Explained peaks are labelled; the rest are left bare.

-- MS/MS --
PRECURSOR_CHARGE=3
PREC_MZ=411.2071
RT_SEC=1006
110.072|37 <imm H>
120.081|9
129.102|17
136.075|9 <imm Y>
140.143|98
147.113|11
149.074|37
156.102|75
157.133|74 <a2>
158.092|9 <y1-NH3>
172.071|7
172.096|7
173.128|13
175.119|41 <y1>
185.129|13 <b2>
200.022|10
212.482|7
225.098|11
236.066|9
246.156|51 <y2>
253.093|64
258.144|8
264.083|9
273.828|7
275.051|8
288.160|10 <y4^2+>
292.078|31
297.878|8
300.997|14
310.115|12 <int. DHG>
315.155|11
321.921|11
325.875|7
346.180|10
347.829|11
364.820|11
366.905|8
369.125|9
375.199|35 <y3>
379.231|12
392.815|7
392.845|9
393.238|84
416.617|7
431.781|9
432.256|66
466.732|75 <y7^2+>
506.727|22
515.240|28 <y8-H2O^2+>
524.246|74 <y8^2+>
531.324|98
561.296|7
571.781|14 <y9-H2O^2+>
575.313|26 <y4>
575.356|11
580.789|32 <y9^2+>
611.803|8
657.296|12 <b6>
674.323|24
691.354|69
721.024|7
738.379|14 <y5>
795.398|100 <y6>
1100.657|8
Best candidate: ALDHGYK(+72.02)EAR 0.90
PTMs: lactylation on K7
Molecular formula: C53H82N16O18
Intensity explained: 40%
Cleavages seen: 9 of 9
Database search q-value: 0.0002
Measured neutral mass: 1230.599 Da

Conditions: Species sampled: Frankliniella sp. BIOUG14947-G11. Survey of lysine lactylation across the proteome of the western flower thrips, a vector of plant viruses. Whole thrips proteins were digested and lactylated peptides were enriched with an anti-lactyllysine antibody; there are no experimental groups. Whole thrips ground in liquid nitrogen, urea lysis, TCA precipitation, trypsin digestion, anti-L-lactyllysine antibody immunoaffinity enrichment; nanoLC reversed-phase C18, 60 min gradient, Orbitrap data-dependent MS/MS (HCD). Protein digestion was performed with trypsin. Recorded with HCD fragmentation (instrument: Q Exactive HF).